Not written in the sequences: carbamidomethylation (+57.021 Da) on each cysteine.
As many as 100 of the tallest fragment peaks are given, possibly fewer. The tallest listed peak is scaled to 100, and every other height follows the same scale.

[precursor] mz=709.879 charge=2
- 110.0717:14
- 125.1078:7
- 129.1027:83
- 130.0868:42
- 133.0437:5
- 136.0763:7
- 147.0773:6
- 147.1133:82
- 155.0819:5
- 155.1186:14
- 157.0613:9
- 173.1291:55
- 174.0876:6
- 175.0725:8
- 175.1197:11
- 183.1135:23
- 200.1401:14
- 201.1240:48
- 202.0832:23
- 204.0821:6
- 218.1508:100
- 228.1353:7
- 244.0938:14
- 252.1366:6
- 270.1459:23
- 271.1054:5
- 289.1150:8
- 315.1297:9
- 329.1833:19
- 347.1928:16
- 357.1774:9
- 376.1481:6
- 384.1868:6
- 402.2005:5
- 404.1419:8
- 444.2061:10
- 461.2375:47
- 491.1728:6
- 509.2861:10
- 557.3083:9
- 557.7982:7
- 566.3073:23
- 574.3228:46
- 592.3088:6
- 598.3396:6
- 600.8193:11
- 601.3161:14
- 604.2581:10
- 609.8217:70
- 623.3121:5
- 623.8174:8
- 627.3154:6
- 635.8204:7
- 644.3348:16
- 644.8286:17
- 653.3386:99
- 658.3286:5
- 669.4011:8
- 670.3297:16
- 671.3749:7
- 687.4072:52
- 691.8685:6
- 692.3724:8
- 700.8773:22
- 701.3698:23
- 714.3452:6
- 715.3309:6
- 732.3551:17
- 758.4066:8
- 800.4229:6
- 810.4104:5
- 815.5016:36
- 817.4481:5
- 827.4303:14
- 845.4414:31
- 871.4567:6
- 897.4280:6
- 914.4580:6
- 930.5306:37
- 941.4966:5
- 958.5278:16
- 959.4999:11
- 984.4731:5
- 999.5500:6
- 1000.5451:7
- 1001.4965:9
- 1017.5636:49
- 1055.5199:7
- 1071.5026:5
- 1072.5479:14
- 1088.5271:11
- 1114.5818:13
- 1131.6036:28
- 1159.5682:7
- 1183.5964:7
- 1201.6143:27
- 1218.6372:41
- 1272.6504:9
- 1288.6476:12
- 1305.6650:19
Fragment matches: 129.1027 y1-H2O; 130.0868 y1-NH3; 147.0773 internal SS-CO; 147.1133 y1; 157.0613 internal SS-H2O; 173.1291 a2; 174.0876 internal SN-CO; 175.0725 internal SS; 183.1135 b2-H2O; 200.1401 y2-H2O; 201.1240 b2; 202.0832 internal SN; 218.1508 y2; 228.1353 internal LN; 244.0938 internal NE; 270.1459 b3-H2O; 271.1054 internal SSN-H2O; 289.1150 internal SSN; 315.1297 internal NEA; 329.1833 y3-H2O; 347.1928 y3; 357.1774 internal LNE; 376.1481 internal SSNS; 384.1868 b4-H2O; 402.2005 b4; 404.1419 internal SNSD; 444.2061 y4-NH3; 461.2375 y4; 509.2861 y9 2+; 557.7982 y10-NH3 2+; 566.3073 y10 2+; 574.3228 y5; 592.3088 b11-H2O 2+; 600.8193 y11-H2O 2+; 601.3161 y11-H2O 2+ isotope; 604.2581 b6; 609.8217 y11 2+; 644.3348 y12-H2O 2+; 644.8286 y12-NH3 2+; 653.3386 y12 2+; 669.4011 y6-H2O; 687.4072 y6; 700.8773 prec-H2O 2+; 701.3698 prec-NH3 2+; 714.3452 b7-H2O; 715.3309 b7-NH3; 732.3551 b7; 815.5016 y7; 817.4481 a8; 827.4303 b8-H2O; 845.4414 b8; 930.5306 y8; 941.4966 b9-NH3; 958.5278 b9; 999.5500 y9-H2O; 1000.5451 y9-NH3; 1017.5636 y9; 1114.5818 y10-NH3; 1131.6036 y10; 1183.5964 b11-H2O; 1201.6143 b11; 1218.6372 y11; 1272.6504 b12; 1288.6476 y12-NH3; 1305.6650 y12
Likeliest peptide: LSSNSDKLLNEAK, 0.99
Modified residues: none; Matched intensity: 85%; Bonds covered: 12 of 12; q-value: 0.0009; Peptide ends: one end was not made by the enzyme; Residues the ladder does not order: none

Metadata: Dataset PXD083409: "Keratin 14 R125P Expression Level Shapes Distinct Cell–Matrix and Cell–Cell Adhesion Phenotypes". The sample was sourced from Homo sapiens. Sample details: material: integrin adhesion complexes from keratinocytes; time: 72 h culture; extract: DTBP-crosslinked integrin adhesion complex isolation, in-gel trypsin digestion. Proteins were cut into peptides with trypsin. MS instrument: Q Exactive HF.